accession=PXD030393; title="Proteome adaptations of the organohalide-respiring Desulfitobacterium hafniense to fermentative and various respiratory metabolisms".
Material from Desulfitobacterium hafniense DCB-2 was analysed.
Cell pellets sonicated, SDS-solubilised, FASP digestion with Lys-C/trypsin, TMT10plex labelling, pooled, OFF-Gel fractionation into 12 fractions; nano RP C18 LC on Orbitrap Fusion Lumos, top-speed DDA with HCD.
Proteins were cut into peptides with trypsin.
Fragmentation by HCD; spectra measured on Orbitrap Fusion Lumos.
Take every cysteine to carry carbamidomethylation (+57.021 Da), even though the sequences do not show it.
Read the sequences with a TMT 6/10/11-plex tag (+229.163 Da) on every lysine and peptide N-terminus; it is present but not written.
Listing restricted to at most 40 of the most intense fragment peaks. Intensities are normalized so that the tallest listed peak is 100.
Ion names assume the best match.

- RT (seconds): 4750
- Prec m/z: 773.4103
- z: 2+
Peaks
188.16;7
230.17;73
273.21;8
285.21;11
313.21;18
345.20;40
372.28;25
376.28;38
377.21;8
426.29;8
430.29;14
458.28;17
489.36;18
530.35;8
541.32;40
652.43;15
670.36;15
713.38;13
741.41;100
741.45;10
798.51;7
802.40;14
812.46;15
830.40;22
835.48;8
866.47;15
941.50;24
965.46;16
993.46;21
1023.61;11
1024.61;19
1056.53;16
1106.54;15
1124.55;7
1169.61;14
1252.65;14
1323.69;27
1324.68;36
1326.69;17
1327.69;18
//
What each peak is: 741.41 (precursor-CH4SO 2+); 230.17 (whole tag); 541.32 (b3-CH4SO); 376.28 (y1); 941.50 (y5); 830.40 (b5-CH4SO); 993.46 (b6-CH4SO); 489.36 (y2); 1056.53 (y6); 670.36 (b4-CH4SO); 1106.54 (b7-CH4SO); 652.43 (y3); 812.46 (y4); 1169.61 (y7); 426.29 (b2-CH4SO); 377.21 (b1)
Possible identities:
- M(+15.99)IDECYLK - near certain, 99%
Mods: oxidation on M1
Elemental formula: C62[13C]8H114N12[15N]2O20S2
Theoretical neutral mass: 1544.7984 Da
Cleavages seen: 7 of 7
Protein match: ATP-dependent zinc metalloprotease FtsH (ftsH, B8FZD0)
Protein positions: 555-562
Protein's organism: Desulfitobacterium hafniense
Residues the ladder does not order: none